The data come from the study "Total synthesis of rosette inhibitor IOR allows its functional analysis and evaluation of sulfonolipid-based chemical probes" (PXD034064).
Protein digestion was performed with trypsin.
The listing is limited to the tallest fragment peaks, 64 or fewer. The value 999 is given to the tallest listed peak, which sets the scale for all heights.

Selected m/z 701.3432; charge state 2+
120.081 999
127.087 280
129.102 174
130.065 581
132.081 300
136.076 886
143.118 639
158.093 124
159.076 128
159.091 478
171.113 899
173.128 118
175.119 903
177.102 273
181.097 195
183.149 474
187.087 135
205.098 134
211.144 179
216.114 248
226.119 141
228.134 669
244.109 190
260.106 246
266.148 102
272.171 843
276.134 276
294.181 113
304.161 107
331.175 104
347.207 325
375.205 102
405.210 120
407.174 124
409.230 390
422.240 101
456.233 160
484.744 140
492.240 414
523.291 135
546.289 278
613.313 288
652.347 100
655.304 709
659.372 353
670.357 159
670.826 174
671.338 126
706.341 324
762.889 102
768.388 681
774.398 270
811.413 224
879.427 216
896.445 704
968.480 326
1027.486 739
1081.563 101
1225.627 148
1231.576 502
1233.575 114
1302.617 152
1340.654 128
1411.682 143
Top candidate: VAGFMQLYSTER
Confidence in the match: very strong
Modifications: none
Precursor mass error: -2.8 ppm
Bonds covered: 11 of 11
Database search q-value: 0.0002
Protein: Clathrin heavy chain (PTSG_02909, F2U3P4)
Residues: 175-186
Taxon: Salpingoeca rosetta
Precursor neutral mass: 1400.672 Da
Order not shown by the fragments: none
Fragment ions: [(175.119, "y1"), (304.161, "y2"), (405.210, "y3"), (492.240, "y4"), (655.304, "y5"), (768.388, "y6"), (896.445, "y7"), (1027.486, "y8"), (1231.576, "y10"), (1302.617, "y11"), (171.113, "b2"), (228.134, "b3"), (375.205, "b4"), (158.093, "y1-NH3"), (879.427, "y7-NH3"), (143.118, "a2"), (347.207, "a4"), (177.102, "int GF-CO"), (205.098, "int GF"), (260.106, "int MQ"), (276.134, "int AGF"), (407.174, "int FMQ"), (120.081, "Imm-F"), (136.076, "Imm-Y")]